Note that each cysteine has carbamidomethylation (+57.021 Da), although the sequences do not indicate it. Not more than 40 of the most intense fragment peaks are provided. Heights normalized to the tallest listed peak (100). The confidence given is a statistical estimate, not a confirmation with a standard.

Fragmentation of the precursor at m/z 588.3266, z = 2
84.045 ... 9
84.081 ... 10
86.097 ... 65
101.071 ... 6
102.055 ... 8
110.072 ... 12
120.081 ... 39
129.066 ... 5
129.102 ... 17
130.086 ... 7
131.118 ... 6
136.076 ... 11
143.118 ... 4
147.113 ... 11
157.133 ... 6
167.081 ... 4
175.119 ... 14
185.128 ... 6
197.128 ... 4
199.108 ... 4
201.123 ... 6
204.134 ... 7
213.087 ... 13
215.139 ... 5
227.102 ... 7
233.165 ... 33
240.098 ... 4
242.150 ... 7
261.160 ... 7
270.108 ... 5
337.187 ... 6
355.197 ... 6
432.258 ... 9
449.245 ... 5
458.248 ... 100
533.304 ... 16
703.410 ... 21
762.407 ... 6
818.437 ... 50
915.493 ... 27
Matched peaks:
- imm L/I, 86.097
- imm F, 120.081
- y1, 175.119
- int(LT-H2O), 197.128
- int(LS), 201.123
- int(PD), 213.087
- int(LT), 215.139
- a2, 233.165
- b2, 261.160
- int(PDG), 270.108
- y4, 432.258
- y9-H2O++, 449.245
- y9++, 458.248
- y5, 533.304
- y7, 703.410
- y8, 818.437
- y9, 915.493
Best candidate: LFPDGLTGLSR [confident, 99%]
PTMs: none; Molecular formula: C53H86N14O16; Cleavages seen: 6 of 10; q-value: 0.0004; Source protein: V-type proton ATPase subunit (vha-16, Q95YD5); Location: 244-254; Species: Caenorhabditis elegans

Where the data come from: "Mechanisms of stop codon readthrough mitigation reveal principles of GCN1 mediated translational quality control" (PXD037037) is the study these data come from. Species in the dataset: Caenorhabditis elegans and Homo sapiens. The digesting enzyme was trypsin. Run on Q Exactive HF, fragmented with HCD.